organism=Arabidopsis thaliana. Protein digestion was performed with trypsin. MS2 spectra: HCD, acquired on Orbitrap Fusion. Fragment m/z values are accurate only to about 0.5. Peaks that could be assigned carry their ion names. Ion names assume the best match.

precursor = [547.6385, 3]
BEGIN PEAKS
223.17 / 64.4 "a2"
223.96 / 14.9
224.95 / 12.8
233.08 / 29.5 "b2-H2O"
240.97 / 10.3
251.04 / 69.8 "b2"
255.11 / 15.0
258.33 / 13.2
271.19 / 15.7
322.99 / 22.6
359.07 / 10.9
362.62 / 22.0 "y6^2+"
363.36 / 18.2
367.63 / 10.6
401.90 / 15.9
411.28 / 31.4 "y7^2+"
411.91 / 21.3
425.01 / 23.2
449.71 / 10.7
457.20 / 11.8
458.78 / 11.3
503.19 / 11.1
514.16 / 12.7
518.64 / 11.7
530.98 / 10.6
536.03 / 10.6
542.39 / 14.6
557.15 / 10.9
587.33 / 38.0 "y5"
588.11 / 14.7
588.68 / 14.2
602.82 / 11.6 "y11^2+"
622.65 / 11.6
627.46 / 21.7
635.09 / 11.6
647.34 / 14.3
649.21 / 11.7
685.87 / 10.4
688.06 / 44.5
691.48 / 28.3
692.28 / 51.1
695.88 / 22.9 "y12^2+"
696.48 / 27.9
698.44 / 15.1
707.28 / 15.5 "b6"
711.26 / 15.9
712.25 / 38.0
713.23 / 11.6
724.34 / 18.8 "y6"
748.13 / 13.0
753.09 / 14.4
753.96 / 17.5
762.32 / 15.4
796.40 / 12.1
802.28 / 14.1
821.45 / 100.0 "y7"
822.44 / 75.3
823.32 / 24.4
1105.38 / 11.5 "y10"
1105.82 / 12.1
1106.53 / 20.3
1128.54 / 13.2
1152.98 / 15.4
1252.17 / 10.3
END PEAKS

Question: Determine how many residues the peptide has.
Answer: The peptide has 14 residues.

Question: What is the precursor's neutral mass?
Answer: Multiplying (m/z − 1.00728) by 3 gives a neutral mass of 1639.894 Da.

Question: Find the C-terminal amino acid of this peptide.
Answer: R, that is, arginine.

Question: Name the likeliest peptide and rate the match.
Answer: HLWVGNLPHGILER
Chance of being right: 0.99

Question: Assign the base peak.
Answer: The m/z 821.45 peak is y7, meaning the last 7 residues (PHGILER), charge 1+.